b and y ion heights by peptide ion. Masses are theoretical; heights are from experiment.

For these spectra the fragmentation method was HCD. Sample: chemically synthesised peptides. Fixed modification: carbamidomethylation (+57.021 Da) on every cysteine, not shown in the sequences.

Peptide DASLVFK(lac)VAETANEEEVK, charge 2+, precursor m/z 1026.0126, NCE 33
147.113: 18 <y1+>
187.071: 18 <b2+>
246.181: 17 <y2+>
274.103: 43 <b3+>
375.224: 8 <y3+>
387.187: 58 <b4+>
486.256: 36 <b5+>
504.266: 17 <y4+>
633.309: 16 <y5+>
633.324: 16 <b6+>
747.352: 24 <y6+>
818.389: 26 <y7+>
833.440: 8 <b7+>
919.437: 32 <y8+>
1048.479: 43 <y9+>
1119.516: 100 <y10+>
1218.585: 70 <y11+>
1418.701: 37 <y12+>
1418.716: 37 <b13+>
1565.769: 42 <y13+>

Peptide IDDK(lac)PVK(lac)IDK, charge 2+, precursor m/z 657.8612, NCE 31
147.113: 21 <y1+>
229.118: 31 <b2+>
262.140: 9 <y2+>
321.161: 1 <b5++>
344.145: 7 <b3+>
375.224: 13 <y3+>
386.234: 3 <y6++>
486.292: 10 <y7++>
544.261: 7 <b4+>
575.340: 22 <y4+>
674.408: 6 <y5+>
740.383: 1 <b6+>
771.461: 100 <y6+>
940.499: 4 <b7+>
971.577: 7 <y7+>
1086.604: 18 <y8+>
1168.610: 1 <b9+>
1201.631: 19 <y9+>

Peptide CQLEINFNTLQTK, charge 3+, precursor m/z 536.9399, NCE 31
147.113: 26 <y1+>
248.160: 42 <y2+>
289.096: 92 <b2+>
295.679: 3 <y5++>
376.219: 34 <y3+>
402.181: 57 <b3+>
426.235: 3 <y7++>
483.256: 4 <y8++>
489.303: 40 <y4+>
531.223: 100 <b4+>
590.351: 62 <y5+>
604.320: 7 <y10++>
644.307: 29 <b5+>
704.394: 59 <y6+>
758.350: 21 <b6+>
851.462: 26 <y7+>
905.419: 2 <b7+>
965.505: 4 <y8+>
1078.589: 1 <y9+>

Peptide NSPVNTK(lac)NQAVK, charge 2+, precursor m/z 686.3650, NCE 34
147.113: 16 <y1+>
202.082: 16 <b2+>
246.181: 9 <y2+>
299.135: 11 <b3+>
317.218: 8 <y3+>
398.203: 5 <b4+>
407.209: 1 <b7++>
430.745: 1 <y7++>
445.277: 7 <y4+>
487.767: 2 <y8++>
512.246: 2 <b5+>
528.259: 1 <b9++>
537.301: 1 <y9++>
559.320: 21 <y5+>
585.828: 44 <y10++>
613.294: 1 <b6+>
629.344: 4 <y11++>
759.436: 22 <y6+>
813.410: 1 <b7+>
860.484: 31 <y7+>
974.527: 100 <y8+>
1073.595: 26 <y9+>
1170.648: 37 <y10+>
1257.680: 1 <y11+>

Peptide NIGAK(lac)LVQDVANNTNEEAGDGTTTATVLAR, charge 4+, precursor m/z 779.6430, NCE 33
175.119: 23 <y1+>
228.134: 50 <b2+>
246.156: 26 <y2+>
285.156: 14 <b3+>
356.193: 14 <b4+>
359.240: 42 <y3+>
384.734: 6 <b7++>
458.309: 30 <y4+>
506.277: 7 <b9++>
556.309: 37 <b5+>
559.356: 100 <y5+>
630.393: 92 <y6+>
669.393: 33 <b6+>
731.441: 91 <y7+>
768.461: 35 <b7+>
832.489: 85 <y8+>
896.520: 8 <b8+>
933.536: 15 <y9+>
990.558: 36 <y10+>
1011.547: 49 <b9+>
1105.585: 10 <y11+>
1110.615: 11 <b10+>
1162.606: 31 <y12+>
1181.652: 6 <b11+>
1233.643: 20 <y13+>
1362.686: 11 <y14+>
1491.729: 4 <y15+>
1605.771: 4 <y16+>

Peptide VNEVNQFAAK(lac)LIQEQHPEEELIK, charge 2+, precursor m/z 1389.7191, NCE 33
214.119: 39 <b2+>
260.197: 8 <y2+>
343.161: 96 <b3+>
373.281: 9 <y3+>
442.230: 23 <b4+>
631.366: 14 <y5+>
831.400: 13 <b7+>
857.461: 100 <y7+>
902.437: 8 <b8+>
994.520: 26 <y8+>
1173.590: 12 <b10+>
1251.622: 23 <y10+>
1286.674: 8 <b11+>
1379.680: 21 <y11+>
1492.764: 20 <y12+>
1605.848: 21 <y13+>
1877.001: 11 <y15+>
1948.039: 13 <y16+>

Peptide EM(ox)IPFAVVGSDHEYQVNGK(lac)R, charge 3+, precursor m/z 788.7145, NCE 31
175.119: 32 <y1+>
273.653: 1 <y4++>
277.085: 100 <b2+>
390.169: 16 <b3+>
432.257: 4 <y3+>
468.749: 1 <y7++>
533.270: 2 <y8++>
546.299: 17 <y4+>
601.799: 5 <y9++>
645.368: 13 <y5+>
702.829: 7 <y11++>
731.339: 16 <y12++>
773.426: 16 <y6+>
780.874: 39 <y13++>
830.408: 12 <y14++>
860.388: 2 <b15++>
865.926: 41 <y15++>
936.490: 9 <y7+>
939.461: 19 <y16++>
966.943: 1 <b17++>
987.987: 65 <y17++>
995.454: 1 <b18++>
1044.529: 7 <y18++>
1065.532: 12 <y8+>
1162.545: 1 <b11+>
1202.591: 12 <y9+>
1404.650: 2 <y11+>
1428.646: 1 <b13+>
1461.672: 12 <y12+>
1560.740: 5 <y13+>
1659.808: 1 <y14+>
1730.846: 3 <y15+>

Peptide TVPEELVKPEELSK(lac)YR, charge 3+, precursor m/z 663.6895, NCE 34
175.119: 14 <y1+>
201.123: 19 <b2+>
298.176: 1 <b3+>
338.182: 3 <y2+>
538.298: 3 <y3+>
547.280: 19 <y8++>
611.327: 17 <y9++>
625.330: 19 <y4+>
626.327: 7 <b11++>
660.862: 4 <y10++>
717.404: 5 <y11++>
738.414: 10 <y5+>
781.925: 20 <y12++>
846.446: 22 <y13++>
867.457: 13 <y6+>
894.973: 24 <y14++>
996.500: 9 <y7+>
1093.552: 100 <y8+>
1221.647: 27 <y9+>
1320.716: 9 <y10+>

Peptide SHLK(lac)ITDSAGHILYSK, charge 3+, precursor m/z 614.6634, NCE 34
147.113: 19 <y1+>
199.108: 3 <y3++>
225.098: 100 <b2+>
234.145: 27 <y2+>
269.653: 2 <b4++>
312.192: 3 <y5++>
326.195: 1 <b5++>
338.182: 41 <b3+>
376.719: 9 <b6++>
380.721: 14 <y6++>
397.208: 20 <y3+>
409.232: 10 <y7++>
434.232: 1 <b7++>
444.751: 5 <y8++>
477.748: 2 <b8++>
488.267: 12 <y9++>
510.292: 26 <y4+>
538.298: 45 <b4+>
541.777: 1 <b10++>
545.780: 2 <y10++>
596.304: 24 <y11++>
610.307: 35 <b11++>
623.376: 23 <y5+>
651.382: 22 <b5+>
652.846: 6 <y12++>
666.849: 14 <b12++>
723.391: 9 <b13++>
752.430: 5 <b6+>
752.904: 6 <y13++>
760.435: 10 <y6+>
804.923: 1 <b14++>
809.446: 5 <y14++>
817.457: 23 <y7+>
867.457: 12 <b7+>
888.494: 11 <y8+>
954.489: 5 <b8+>
975.526: 13 <y9+>
1025.526: 3 <b9+>
1082.548: 18 <b10+>
1090.553: 12 <y10+>
1191.600: 29 <y11+>
1219.607: 2 <b11+>
1304.684: 14 <y12+>

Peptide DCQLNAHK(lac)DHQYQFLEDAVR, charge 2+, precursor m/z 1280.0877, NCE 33
175.119: 50 <y1+>
274.187: 10 <y2+>
345.224: 90 <y3+>
460.251: 32 <y4+>
589.294: 24 <y5+>
702.378: 24 <y6+>
849.446: 30 <y7+>
860.918: 11 <y13++>
929.448: 48 <y14++>
964.966: 28 <y15++>
977.505: 32 <y8+>
1021.988: 19 <y16++>
1078.530: 13 <y17++>
1140.568: 50 <y9+>
1268.627: 35 <y10+>
1405.686: 100 <y11+>
1520.713: 69 <y12+>
1720.829: 40 <y13+>
1928.925: 8 <y15+>

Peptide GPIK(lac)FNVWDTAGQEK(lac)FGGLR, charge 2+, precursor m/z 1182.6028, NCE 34
155.081: 68 <b2+>
175.119: 91 <y1+>
268.166: 34 <b3+>
288.203: 13 <y2+>
402.246: 27 <y4+>
468.282: 75 <b4+>
549.314: 38 <y5+>
615.350: 14 <b5+>
729.393: 19 <b6+>
749.430: 32 <y6+>
1063.553: 49 <y9+>
1134.590: 31 <y10+>
1235.638: 100 <y11+>
1350.665: 54 <y12+>
1536.744: 99 <y13+>
1635.812: 35 <y14+>
1749.855: 34 <y15+>

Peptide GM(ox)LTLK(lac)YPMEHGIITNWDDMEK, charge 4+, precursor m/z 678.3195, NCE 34
147.113: 56 <y1+>
276.155: 47 <y2+>
407.196: 66 <y3+>
522.223: 99 <y4+>
532.280: 9 <b5+>
637.250: 100 <y5+>
823.329: 54 <y6+>
937.372: 35 <y7+>
1038.420: 25 <y8+>
1264.588: 10 <y10+>

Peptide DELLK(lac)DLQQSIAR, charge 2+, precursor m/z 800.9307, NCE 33
175.119: 25 <y1+>
245.077: 98 <b2+>
246.156: 17 <y2+>
358.161: 61 <b3+>
359.240: 7 <y3+>
446.272: 21 <y4+>
471.245: 11 <b4+>
565.812: 4 <y9++>
574.331: 23 <y5+>
622.354: 2 <y10++>
671.361: 4 <b5+>
702.389: 28 <y6+>
786.388: 4 <b6+>
815.473: 42 <y7+>
899.472: 2 <b7+>
930.500: 100 <y8+>
1130.616: 96 <y9+>
1243.700: 29 <y10+>
1356.785: 4 <y11+>

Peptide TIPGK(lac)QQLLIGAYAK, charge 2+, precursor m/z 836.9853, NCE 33
147.113: 12 <y1+>
215.139: 5 <b2+>
218.150: 17 <y2+>
381.213: 17 <y3+>
452.250: 7 <y4+>
509.272: 40 <y5+>
611.364: 1 <b11++>
622.356: 22 <y6+>
652.882: 4 <y11++>
729.919: 100 <y13++>
735.440: 21 <y7+>
848.524: 19 <y8+>
976.583: 21 <y9+>
1104.641: 20 <y10+>
1304.757: 4 <y11+>
1361.779: 13 <y12+>
1458.832: 23 <y13+>